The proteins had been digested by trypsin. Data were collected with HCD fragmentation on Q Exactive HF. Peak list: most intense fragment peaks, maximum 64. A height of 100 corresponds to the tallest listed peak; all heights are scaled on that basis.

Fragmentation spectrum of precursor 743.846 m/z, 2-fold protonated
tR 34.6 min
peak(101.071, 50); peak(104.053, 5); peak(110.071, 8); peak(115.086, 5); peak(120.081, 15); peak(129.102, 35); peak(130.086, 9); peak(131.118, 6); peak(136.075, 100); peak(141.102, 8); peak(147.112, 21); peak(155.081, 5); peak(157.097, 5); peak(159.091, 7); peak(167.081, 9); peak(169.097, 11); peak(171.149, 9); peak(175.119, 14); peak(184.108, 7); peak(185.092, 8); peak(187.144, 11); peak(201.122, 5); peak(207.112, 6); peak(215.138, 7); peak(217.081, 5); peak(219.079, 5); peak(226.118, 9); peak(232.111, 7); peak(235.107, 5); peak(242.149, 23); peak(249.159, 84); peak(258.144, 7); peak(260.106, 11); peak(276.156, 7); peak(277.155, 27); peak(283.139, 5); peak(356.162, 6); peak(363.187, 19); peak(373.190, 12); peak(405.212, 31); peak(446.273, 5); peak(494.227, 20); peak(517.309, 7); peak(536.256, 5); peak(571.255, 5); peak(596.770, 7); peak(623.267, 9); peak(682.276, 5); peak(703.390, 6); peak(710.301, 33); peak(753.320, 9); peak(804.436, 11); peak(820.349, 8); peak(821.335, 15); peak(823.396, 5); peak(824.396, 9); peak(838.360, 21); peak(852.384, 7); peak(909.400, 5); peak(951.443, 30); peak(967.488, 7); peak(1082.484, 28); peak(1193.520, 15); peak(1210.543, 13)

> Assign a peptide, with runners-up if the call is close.
YLQMLQSEMSEK (0.99)

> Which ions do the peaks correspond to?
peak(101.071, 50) immonium Q; peak(104.053, 5) immonium M; peak(110.071, 8) unknown; peak(115.086, 5) unknown; peak(120.081, 15) unknown; peak(129.102, 35) y1-H2O; peak(130.086, 9) y1-NH3; peak(131.118, 6) unknown; peak(136.075, 100) immonium Y; peak(141.102, 8) unknown; peak(147.112, 21) y1; peak(155.081, 5) unknown; peak(157.097, 5) unknown; peak(159.091, 7) unknown; peak(167.081, 9) unknown; peak(169.097, 11) unknown; peak(171.149, 9) unknown; peak(175.119, 14) unknown; peak(184.108, 7) unknown; peak(185.092, 8) unknown; peak(187.144, 11) unknown; peak(201.122, 5) unknown; peak(207.112, 6) unknown; peak(215.138, 7) unknown; peak(217.081, 5) int(SE); peak(219.079, 5) int(MS); peak(226.118, 9) unknown; peak(232.111, 7) int(QM-CO); peak(235.107, 5) unknown; peak(242.149, 23) int(LQ); peak(249.159, 84) a2; peak(258.144, 7) y2-H2O; peak(260.106, 11) int(QM); peak(276.156, 7) y2; peak(277.155, 27) b2; peak(283.139, 5) unknown; peak(356.162, 6) unknown; peak(363.187, 19) y3; peak(373.190, 12) int(LQM); peak(405.212, 31) b3; peak(446.273, 5) unknown; peak(494.227, 20) y4; peak(517.309, 7) unknown; peak(536.256, 5) b4; peak(571.255, 5) unknown; peak(596.770, 7) y10-H2O++; peak(623.267, 9) y5; peak(682.276, 5) unknown; peak(703.390, 6) unknown; peak(710.301, 33) y6; peak(753.320, 9) unknown; peak(804.436, 11) unknown; peak(820.349, 8) y7-H2O; peak(821.335, 15) y7-NH3; peak(823.396, 5) unknown; peak(824.396, 9) unknown; peak(838.360, 21) y7; peak(852.384, 7) unknown; peak(909.400, 5) unknown; peak(951.443, 30) y8; peak(967.488, 7) unknown; peak(1082.484, 28) y9; peak(1193.520, 15) unknown; peak(1210.543, 13) y10

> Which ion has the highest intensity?
m/z 136.075: immonium Y, the immonium ion of tyrosine.

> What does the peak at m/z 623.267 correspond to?
At m/z 623.267 the ion is y5, which denotes the last 5 residues (EMSEK), charge 1+.

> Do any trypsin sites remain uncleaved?
None were missed.